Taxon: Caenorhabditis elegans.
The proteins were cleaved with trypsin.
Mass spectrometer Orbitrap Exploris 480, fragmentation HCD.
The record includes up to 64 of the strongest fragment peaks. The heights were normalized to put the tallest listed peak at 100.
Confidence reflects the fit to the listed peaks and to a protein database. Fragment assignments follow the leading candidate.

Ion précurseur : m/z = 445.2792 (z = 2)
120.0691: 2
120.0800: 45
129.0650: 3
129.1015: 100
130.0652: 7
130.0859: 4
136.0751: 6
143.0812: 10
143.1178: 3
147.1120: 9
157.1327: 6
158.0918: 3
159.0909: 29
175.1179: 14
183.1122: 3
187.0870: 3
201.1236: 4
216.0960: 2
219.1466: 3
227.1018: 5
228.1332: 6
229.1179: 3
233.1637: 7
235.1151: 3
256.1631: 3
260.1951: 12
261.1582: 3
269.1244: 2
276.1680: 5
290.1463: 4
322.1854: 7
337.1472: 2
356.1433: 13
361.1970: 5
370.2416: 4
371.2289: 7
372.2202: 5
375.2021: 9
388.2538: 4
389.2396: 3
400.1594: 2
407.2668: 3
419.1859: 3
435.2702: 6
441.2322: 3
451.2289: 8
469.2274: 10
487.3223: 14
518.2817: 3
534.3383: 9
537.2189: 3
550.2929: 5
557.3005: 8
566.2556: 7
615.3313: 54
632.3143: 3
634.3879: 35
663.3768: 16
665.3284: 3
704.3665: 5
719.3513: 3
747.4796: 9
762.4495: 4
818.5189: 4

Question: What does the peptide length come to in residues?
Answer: Peptide length = 8 residues.

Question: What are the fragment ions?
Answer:
* 147.1120 = y1 +K
* 260.1951 = y2 +L
* 388.2538 = y3 +Q
* 487.3223 = y4 +V
* 634.3879 = y5 +F
* 747.4796 = y6 +I
* 818.5189 = y7 +A
* 143.0812 = b2 +AA
* 256.1631 = b3 +I
* 129.1015 = y1-H2O
* 130.0859 = y1-NH3
* 370.2416 = y3-H2O
* 371.2289 = y3-NH3
* 375.2021 = FVQ internal
* 120.0800 = imm(F)

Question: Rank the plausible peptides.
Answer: AAIFVQLK
Assignment confidence: very high
Close rivals: none in contention